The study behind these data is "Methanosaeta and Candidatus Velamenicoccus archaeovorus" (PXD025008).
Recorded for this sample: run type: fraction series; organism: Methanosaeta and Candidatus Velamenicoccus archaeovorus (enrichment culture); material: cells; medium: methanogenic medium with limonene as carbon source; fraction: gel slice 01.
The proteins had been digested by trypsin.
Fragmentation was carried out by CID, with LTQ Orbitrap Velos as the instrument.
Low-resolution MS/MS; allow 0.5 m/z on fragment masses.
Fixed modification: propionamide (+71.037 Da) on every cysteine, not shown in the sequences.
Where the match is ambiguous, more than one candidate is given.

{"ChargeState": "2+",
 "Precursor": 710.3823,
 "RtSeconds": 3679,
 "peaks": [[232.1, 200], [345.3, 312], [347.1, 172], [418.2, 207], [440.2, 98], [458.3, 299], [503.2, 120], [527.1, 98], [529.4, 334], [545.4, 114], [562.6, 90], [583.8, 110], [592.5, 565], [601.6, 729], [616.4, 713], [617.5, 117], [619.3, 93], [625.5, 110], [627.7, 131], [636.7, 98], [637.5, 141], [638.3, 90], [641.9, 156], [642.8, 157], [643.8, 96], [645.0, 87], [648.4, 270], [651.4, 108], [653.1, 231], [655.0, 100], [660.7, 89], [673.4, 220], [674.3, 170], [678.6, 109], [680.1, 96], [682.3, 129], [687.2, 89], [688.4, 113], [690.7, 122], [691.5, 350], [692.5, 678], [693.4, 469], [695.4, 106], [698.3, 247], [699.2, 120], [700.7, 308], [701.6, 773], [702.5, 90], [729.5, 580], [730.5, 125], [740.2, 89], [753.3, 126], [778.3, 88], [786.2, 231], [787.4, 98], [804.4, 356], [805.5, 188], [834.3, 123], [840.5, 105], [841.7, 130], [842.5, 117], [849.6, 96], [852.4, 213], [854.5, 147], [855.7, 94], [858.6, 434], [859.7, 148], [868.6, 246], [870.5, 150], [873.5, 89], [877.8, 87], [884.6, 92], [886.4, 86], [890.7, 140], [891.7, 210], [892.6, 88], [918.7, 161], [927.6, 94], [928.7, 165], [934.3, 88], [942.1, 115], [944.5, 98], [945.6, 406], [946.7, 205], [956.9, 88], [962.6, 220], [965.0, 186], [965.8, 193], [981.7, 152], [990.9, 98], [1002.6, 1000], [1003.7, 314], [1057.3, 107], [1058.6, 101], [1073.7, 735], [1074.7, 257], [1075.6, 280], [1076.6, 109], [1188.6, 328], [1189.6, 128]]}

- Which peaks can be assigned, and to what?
  232.1 [y2] | 345.3 [y3] | 347.1 [b3] | 418.2 [b4] | 458.3 [b5-NH3 or y4] | 529.4 [y5] | 545.4 [b6-NH3] | 601.6 [y12²⁺] | 616.4 [y6] | 617.5 [y6 isotope] | 691.5 [b7] | 701.6 [precursor-H2O²⁺] | 729.5 [y7] | 730.5 [y7 isotope] | 804.4 [b8] | 805.5 [b8 isotope] | 840.5 [y8-H2O] | 858.6 [y8] | 859.7 [y8 isotope] | 873.5 [b9-H2O] | 927.6 [y9-H2O] | 944.5 [b10-H2O] | 945.6 [y9] | 946.7 [y9 isotope] | 962.6 [b10] | 1002.6 [y10] | 1003.7 [y10 isotope] | 1073.7 [y11] | 1074.7 [y11 isotope] | 1075.6 [b11] | 1076.6 [b11 isotope] | 1188.6 [b12] | 1189.6 [b12 isotope]

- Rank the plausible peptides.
  * FAQAGSELSALLGR, 99%

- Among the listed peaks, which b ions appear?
  b3, b4, b7, b8, b10, b11 and b12.

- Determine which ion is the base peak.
  What appears at m/z 1002.6 is y10, namely the last 10 residues (GSELSALLGR), charge 1+.